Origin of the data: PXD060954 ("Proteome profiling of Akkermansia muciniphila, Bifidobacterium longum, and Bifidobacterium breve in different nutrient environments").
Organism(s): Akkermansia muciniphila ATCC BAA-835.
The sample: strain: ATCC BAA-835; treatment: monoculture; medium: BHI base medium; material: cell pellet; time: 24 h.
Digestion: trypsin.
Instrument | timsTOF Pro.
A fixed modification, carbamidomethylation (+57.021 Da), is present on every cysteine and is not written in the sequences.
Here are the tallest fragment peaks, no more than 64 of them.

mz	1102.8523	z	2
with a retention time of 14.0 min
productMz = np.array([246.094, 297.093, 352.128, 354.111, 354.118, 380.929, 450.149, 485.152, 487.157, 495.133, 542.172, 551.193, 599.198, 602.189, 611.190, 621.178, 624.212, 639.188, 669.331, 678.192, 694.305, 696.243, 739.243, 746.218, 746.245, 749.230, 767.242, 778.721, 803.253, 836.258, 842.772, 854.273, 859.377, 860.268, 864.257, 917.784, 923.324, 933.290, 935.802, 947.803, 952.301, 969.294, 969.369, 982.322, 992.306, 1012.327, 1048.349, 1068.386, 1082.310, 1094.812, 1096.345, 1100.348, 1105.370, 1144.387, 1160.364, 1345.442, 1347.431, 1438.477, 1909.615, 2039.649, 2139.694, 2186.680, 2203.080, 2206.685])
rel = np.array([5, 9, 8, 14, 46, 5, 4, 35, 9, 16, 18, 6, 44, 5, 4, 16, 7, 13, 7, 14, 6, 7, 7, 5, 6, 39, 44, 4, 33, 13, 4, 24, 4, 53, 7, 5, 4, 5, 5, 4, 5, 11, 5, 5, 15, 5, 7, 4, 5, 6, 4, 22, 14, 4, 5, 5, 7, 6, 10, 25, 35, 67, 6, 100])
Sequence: SCSCGSGASDMGGMGGM[Oxidation]GGMGMM[Oxidation] (prob. 0.70); SCSCGSGASDMGGMGGM[Oxidation]GGMGM[Oxidation]M (prob. 0.30)
The fragments leave the site open.
Taxon: Akkermansia muciniphila; Neutral mass: 2203.690 Da
Peaks accounted for, assuming the first: 297.093 y2; 354.118 y3; 485.152 y4; 542.172 y5; 599.198 y6; 746.245 y7; 803.253 y8; 860.268 y9; 1048.349 y11; 1105.370 y12; 1438.477 y15; 495.133 b4; 639.188 b6; 767.242 b8; 854.273 b9; 969.294 b10; 1100.348 b11; 1345.442 b14; 2039.649 b22; 621.178 b6-H2O; 678.192 b7-H2O; 749.230 b8-H2O; 836.258 b9-H2O; 611.190 a6